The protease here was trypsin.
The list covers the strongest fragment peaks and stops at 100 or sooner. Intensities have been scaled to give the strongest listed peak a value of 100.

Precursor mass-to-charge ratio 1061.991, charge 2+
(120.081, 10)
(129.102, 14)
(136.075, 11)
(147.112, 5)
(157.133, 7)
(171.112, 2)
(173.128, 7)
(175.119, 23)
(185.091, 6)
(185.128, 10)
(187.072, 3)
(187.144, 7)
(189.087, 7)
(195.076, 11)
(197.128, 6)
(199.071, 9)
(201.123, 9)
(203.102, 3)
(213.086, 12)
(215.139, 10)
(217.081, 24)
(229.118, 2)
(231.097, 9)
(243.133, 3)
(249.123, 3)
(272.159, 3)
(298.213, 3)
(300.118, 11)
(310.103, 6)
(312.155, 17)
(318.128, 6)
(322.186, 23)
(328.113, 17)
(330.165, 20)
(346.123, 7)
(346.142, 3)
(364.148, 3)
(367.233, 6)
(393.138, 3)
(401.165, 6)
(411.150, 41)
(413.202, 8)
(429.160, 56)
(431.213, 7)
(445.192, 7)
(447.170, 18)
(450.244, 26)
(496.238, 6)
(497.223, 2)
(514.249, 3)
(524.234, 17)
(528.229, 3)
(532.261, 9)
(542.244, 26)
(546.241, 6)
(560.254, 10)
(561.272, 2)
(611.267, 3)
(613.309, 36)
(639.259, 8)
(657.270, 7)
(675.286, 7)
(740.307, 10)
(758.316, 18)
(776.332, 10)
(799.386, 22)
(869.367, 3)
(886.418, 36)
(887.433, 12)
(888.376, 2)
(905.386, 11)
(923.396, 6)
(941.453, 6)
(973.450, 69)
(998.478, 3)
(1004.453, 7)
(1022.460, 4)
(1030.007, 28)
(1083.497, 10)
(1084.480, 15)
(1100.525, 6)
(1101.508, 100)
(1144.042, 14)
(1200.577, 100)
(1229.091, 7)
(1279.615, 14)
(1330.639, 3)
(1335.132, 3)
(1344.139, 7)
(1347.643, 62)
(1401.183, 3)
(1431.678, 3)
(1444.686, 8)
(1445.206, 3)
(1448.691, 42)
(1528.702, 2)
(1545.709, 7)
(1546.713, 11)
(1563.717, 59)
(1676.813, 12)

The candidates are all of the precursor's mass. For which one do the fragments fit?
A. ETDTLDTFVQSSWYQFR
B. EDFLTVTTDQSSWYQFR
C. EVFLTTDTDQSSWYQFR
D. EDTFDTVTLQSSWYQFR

ETDTLDTFVQSSWYQFR, choice A. Matching the b and y ions to the spectrum gives 21 for A, 9 for B, 10 for C and 10 for D.

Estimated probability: 99%
Peak identities: 1200.58 y9, 1101.51 y8, 973.45 y7, 1347.64 y10, 1563.72 y12, 429.16 b4-H2O, 1448.69 y11, 886.42 y6, 613.31 y4, 542.24 b5-H2O, 450.24 y3, 217.08 internal TD, 322.19 y2, 175.12 y1, 799.39 y5, 330.17 internal DTL, 447.17 b4, 758.32 b7-H2O, 328.11 b3-H2O, 312.16 internal DTL-H2O, 1084.48 y8-NH3, 213.09 b2-H2O, 1676.81 y13, 905.39 b8-H2O, 136.08 imm(Y), 1546.71 y12-H2O isotope, 215.14 internal TL, 560.25 b5, 776.33 b7, 120.08 imm(F), 1083.50 y8-H2O, 199.07 internal TD-H2O, 231.10 b2, 201.12 internal LD-CO, 532.26 a5, 346.12 b3, 187.14 internal TL-CO, 445.19 internal DTLD, 657.27 b6-H2O, 675.29 b6, 189.09 internal TD-CO, 1545.71 y12-H2O, 1004.45 b9-H2O, 431.21 internal TDTL, 318.13 a3, 923.40 b8, 197.13 internal TL-H2O, 1022.46 b9, 203.10 a2, 249.12 internal TF, 364.15 internal DTF, 229.12 internal LD